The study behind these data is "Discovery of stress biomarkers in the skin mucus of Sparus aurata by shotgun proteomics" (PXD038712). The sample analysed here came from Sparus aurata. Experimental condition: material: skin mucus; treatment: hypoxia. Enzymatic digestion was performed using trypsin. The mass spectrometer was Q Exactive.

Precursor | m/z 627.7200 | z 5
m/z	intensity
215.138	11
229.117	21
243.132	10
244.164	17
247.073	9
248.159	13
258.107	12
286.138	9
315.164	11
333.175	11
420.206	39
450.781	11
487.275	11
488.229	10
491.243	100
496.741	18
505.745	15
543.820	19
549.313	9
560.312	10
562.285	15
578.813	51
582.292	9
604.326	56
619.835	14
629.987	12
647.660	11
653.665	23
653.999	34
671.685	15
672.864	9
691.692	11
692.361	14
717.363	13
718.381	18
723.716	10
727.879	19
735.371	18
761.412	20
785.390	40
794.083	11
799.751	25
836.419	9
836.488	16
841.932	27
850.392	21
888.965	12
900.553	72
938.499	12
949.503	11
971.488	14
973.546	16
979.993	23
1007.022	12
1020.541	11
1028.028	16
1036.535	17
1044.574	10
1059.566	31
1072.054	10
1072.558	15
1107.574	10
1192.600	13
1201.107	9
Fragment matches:
* 333.175 = y3
* 420.206 = y4
* 491.243 = y5
* 604.326 = y6
* 735.371 = y7
* 850.392 = y8
* 496.741 = y10^2
* 505.745 = b9^2
* 562.285 = b10^2
* 629.987 = b18^3
* 979.993 = b19^2
* 653.665 = b19^3
* 1036.535 = b20^2
* 1072.054 = b21^2
* 1107.574 = b22^2
* 315.164 = y3-H2O
* 971.488 = b19-NH3^2
* 1028.028 = b20-NH3^2
* 258.107 = AAD internal
* 653.999 = b19^3 13C
* 1072.558 = b21^2 13C
Top hit: QSDKDHVTVIGAGVTLHEALAAADMLASEGK (prob. 90%)
Mods: none; Elemental formula: C133H220N38O47S; Precursor mass error: -2.5 ppm; Explained intensity: 41%; Organism: Sparus aurata; Measured neutral mass: 3133.564 Da; Order not shown by the fragments: Q1-V9, G11-E18, E29-K31